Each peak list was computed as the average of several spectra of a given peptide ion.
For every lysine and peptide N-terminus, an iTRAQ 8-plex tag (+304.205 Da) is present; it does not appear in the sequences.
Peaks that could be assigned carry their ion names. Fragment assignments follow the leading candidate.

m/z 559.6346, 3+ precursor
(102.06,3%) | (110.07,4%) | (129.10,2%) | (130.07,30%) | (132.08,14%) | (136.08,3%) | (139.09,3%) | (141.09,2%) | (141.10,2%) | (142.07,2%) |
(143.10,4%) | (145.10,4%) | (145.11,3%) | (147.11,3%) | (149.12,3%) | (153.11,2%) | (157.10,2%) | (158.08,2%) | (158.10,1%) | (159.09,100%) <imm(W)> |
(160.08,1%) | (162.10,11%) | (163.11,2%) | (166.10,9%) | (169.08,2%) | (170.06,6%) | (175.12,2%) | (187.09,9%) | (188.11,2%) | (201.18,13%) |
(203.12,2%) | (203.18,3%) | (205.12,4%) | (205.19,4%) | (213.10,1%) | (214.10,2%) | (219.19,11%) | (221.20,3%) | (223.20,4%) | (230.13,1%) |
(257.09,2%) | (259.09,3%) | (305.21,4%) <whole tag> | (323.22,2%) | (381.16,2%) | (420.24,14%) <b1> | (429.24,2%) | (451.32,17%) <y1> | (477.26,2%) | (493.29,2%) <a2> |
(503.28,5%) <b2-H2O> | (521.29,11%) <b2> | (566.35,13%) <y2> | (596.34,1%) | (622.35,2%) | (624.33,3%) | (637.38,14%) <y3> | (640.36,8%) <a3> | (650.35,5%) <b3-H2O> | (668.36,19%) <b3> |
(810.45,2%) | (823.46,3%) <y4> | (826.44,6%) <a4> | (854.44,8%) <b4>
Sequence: DTFWWADK
ID confidence: firm
Runners-up: none
Formula: C66[13C]14H113N17[15N]2O20
Theoretical neutral mass: 1675.8820 Da
Explained intensity: 53%
Bonds covered: 7 of 7
Taxon: Escherichia coli
Stretches of unproven order: none

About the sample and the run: The sample under study is from Escherichia coli. The peptide ions were fragmented by HCD.